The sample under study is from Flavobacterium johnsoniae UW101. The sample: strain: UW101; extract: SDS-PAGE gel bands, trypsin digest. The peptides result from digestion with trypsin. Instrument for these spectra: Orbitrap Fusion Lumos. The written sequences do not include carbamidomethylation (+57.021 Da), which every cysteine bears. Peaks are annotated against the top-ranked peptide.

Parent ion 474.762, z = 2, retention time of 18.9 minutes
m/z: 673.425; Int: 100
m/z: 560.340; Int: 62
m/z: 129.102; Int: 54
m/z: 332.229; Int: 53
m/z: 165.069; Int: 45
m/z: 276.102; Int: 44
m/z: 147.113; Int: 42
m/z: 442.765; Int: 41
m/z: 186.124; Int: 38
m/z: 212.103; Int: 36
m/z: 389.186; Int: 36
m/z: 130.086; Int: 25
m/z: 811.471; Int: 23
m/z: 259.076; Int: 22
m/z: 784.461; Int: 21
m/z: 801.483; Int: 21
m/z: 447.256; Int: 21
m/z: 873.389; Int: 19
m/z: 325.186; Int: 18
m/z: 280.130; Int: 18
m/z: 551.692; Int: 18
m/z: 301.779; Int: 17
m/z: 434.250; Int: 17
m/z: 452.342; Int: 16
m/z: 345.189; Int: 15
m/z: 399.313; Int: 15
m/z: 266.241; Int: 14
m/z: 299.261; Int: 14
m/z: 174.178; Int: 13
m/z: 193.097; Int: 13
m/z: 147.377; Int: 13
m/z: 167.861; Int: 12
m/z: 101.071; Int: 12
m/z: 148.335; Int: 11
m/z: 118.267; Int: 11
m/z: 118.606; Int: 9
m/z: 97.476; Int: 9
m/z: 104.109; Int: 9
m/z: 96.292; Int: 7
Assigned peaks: 101.071: imm. Q; 129.102: y1-H2O; 130.086: y1-NH3; 147.113: y1; 186.124: internal GK; 212.103: b2-CH4SO; 259.076: b2-NH3; 276.102: b2; 325.186: b3-CH4SO; 332.229: y3; 389.186: b3; 442.765: precursor-CH4SO²⁺; 447.256: y4; 560.340: y5; 673.425: y6; 784.461: y7-NH3; 801.483: y7
Interpretation: M(+15.99)QLLDGKK
Posterior probability: 0.99
Cleavages seen: 6 of 7
Measured neutral mass: 947.509 Da
Order not fixed by the main ion series: G6-K7